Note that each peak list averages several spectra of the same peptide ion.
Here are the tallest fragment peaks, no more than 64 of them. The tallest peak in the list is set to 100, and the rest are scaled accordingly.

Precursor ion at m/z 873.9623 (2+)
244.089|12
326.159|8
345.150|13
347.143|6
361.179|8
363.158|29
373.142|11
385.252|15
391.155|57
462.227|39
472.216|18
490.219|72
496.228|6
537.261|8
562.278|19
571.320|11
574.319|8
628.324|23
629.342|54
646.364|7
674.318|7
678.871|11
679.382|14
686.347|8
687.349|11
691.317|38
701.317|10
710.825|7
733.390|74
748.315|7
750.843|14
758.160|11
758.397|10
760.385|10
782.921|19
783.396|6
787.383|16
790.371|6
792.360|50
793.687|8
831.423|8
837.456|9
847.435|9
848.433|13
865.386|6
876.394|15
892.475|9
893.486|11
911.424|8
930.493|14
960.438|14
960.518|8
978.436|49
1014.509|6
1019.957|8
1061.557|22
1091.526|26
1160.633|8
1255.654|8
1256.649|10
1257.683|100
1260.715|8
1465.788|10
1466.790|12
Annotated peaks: 385.252: y3 +PLR, 646.364: y6 +GGF, 733.390: y7 +S, 847.435: y8 +N, 960.518: y9 +L, 1061.557: y10 +T, 1160.633: y11 +V, 1257.683: y12 +P, 629.342: y12(2+), 678.871: y13(2+) +V, 244.089: b3 +EGG, 391.155: b4 +F, 490.219: b5 +V, 686.347: b7 +PV, 787.383: b8 +T, 1014.509: b10 +LN, 373.142: b4-H2O, 472.216: b5-H2O, 363.158: a4, 462.227: a5, 361.179: int(GGFV), 679.382: y13(2+) iso1
Plausible peptides:
  EGGFVPVTLNSGGFPLR: 0.99
Mods: none
Monoisotopic mass: 1745.9101 Da
Share of listed intensity explained: 52%
Cleavages seen: 10 of 16
Residues whose order the peaks leave open: E1-G3, G12-F14, P15-R17

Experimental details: Sample: Zea mays. The fragments were produced by CID.